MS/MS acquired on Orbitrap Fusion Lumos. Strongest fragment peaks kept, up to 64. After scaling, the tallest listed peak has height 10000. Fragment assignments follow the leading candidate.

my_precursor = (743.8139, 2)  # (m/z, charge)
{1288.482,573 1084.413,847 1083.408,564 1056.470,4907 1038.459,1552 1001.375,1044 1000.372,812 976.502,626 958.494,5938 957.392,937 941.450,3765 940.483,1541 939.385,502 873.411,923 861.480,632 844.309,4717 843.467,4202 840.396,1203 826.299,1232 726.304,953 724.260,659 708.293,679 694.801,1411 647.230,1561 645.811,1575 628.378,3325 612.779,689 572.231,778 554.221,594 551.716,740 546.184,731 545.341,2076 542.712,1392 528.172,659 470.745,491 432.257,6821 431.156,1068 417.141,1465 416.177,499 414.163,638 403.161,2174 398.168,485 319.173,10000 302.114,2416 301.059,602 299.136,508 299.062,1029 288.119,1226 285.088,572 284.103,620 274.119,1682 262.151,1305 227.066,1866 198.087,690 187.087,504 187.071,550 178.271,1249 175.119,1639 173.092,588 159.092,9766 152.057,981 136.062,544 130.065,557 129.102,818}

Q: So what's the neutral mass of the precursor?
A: The neutral mass is 1485.613 Da, from (m/z − 1.00728) × 2.

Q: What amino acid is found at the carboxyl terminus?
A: R, arginine.

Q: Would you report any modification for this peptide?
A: Affirmative: acetylation on the N-terminus and phosphorylation on T7.

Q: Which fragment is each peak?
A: imm W (159.092) | y1 (175.119) | b2-H2O (227.066) | y2 (262.151) | internal DW-CO (274.119) | internal DW (302.114) | y3 (319.173) | a3 (403.161) | internal DWD (417.141) | b3 (431.156) | y4 (432.257) | b4-H2O (528.172) | y5 (545.341) | b4 (546.184) | y10-H2O(2+) (612.779) | y6-H3PO4 (628.378) | b5 (647.230) | y7 (840.396) | y8-H3PO4 (843.467) | b7-H3PO4 (844.309) | y8 (941.450) | b8-H3PO4 (957.392) | y9-H3PO4 (958.494) | y9-H2O (1038.459) | y9 (1056.470)

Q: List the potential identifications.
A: {"[+42.0106]-SDWDTNT[+79.9663]IIGSR": 0.99}

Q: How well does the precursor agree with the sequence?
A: Since the calculated m/z is 743.8141, the error works out to -0.3 ppm.

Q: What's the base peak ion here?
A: m/z: 319.173 | Ion: y3 | Description: the last 3 residues (GSR), charge 1+

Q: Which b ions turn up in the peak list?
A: b3, b4 and b5.